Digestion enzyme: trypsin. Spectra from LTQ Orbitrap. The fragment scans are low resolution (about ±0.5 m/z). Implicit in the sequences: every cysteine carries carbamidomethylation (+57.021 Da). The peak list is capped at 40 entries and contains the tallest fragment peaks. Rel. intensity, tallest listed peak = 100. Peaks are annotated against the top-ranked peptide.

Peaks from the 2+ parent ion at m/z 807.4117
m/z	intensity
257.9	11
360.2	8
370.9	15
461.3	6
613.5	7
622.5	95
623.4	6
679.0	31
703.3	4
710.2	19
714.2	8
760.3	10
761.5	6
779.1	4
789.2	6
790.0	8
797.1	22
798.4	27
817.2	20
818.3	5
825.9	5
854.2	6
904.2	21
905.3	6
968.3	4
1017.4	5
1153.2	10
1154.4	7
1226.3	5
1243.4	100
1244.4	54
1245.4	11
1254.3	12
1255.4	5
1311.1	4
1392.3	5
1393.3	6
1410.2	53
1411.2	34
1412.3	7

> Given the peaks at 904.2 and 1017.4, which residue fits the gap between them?
The match is leucine or isoleucine (L/I): gap 113.2, residue mass 113.1.

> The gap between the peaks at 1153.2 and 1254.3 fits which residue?
That is a gap of 101.1, so it matches threonine (T) (residue mass 101.0).

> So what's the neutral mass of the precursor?
Mass (neutral) 1612.809 Da, computed as (m/z − 1.00728) × 2.

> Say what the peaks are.
y4+ (360.2); y8+ (703.3); y9+ +G (760.3); y10+ +G (817.2); y11+ +S (904.2); y12+ +L (1017.4); y14+ +PE (1243.4); y14++ (622.5); y15++ +L (679.0); y16++ +A (714.2); b3+ +DAA (257.9); b4+ +L (370.9); b7+ +PEL (710.2); b8+ +S (797.1); b9+ +G (854.2); b11+ +GG (968.3); b13+ +NA (1153.2); b14+ +T (1254.3); b16+ +GV (1410.2); b8-H2O+ (779.1); b16-H2O+ (1392.3); b16-NH3+ (1393.3); prec-H2O++ (798.4); y10+ isotope (818.3); y11+ isotope (905.3); y14+ isotope (1244.4); b14+ isotope (1255.4); b16+ isotope (1411.2)

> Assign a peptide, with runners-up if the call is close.
DAALPELSGGGNATGVGK, 99%

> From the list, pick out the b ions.
b3, b4, b7, b8, b9, b11, b13, b14 and b16.